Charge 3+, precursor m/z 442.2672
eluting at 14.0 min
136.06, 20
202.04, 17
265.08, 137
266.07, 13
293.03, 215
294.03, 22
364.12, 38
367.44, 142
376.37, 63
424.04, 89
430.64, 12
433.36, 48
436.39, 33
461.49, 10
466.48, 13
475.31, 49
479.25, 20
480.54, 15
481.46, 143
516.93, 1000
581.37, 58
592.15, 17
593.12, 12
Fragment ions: 516.93 (y(5)^2); 293.03 (b(2)); 481.46 (y(4)^2); 367.44 (y(2)^2); 265.08 (a(2)); 424.04 (y(3)^2); 376.37 (y(1)); 581.37 (y(6)^2); 475.31 (b(6)^2); 364.12 (b(3)); 436.39 (precursor-H2O^3)
Interpretation: YEADLK(tmt)K(tmt), near certain, 99%
Modified residues: a TMT 6/10/11-plex tag on K6 and a TMT 6/10/11-plex tag on K7 | Formula: C55[13C]8H103N11[15N]2O17 | Error: -0.5 ppm | Bonds covered: 6 of 6 | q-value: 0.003 | Precursor neutral mass: 1323.780 Da | Residues the ladder does not order: none

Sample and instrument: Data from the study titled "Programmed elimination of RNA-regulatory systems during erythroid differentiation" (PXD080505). Species listed for the study: Homo sapiens and Mus musculus. Sample details: material: sorted blood reticulocytes; method: TMT multiplexed, SPS-MS3 with FAIMS; fraction: BPRP fraction 11. The protein sample was treated with trypsin for digestion. MS2 fragmentation method: CID. Fragment tolerance: 0.5 m/z.